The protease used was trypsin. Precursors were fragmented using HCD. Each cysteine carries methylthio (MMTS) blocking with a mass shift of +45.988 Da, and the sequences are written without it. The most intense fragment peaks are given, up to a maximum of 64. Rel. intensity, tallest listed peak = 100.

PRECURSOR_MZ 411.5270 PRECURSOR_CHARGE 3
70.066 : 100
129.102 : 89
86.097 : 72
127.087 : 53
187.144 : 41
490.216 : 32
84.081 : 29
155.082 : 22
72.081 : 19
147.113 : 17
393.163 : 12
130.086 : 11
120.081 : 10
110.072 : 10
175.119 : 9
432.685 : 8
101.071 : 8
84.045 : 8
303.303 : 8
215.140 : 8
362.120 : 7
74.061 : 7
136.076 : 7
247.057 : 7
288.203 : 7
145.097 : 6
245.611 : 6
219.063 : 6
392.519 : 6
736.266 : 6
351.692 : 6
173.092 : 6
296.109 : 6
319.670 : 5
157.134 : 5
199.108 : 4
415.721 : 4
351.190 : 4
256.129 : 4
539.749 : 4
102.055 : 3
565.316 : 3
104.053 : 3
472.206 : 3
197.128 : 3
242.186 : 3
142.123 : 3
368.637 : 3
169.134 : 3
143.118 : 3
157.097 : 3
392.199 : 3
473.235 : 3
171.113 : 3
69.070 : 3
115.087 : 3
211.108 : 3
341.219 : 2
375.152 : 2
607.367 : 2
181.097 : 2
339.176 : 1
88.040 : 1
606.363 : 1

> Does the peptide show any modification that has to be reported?
The answer is no.

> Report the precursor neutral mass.
Evaluating 3 × (m/z − 1.00728) gives 1231.559 Da.

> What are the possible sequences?
GPTIKPCPPCK
Confidence in the match: 99%

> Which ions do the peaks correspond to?
70.066 (immonium P); 129.102 (y1-H2O); 86.097 (immonium L/I); 127.087 (a2); 187.144 (int(TI-CO)); 490.216 (y4); 84.081 (immonium K-NH3); 155.082 (b2); 147.113 (y1); 393.163 (y3); 130.086 (y1-NH3); 432.685 (y7++); 215.140 (int(TI)); 74.061 (y1++); 247.057 (int(PC)); 245.611 (y4++); 219.063 (int(PC-CO)); 392.519 (y10+++); 736.266 (y6); 296.109 (y2); 199.108 (int(PT)); 256.129 (b3); 539.749 (y9++); 472.206 (y4-H2O); 197.128 (int(TI-H2O)); 242.186 (int(IK)); 368.637 (y6++); 171.113 (int(PT-CO)); 375.152 (y3-H2O); 181.097 (int(PT-H2O))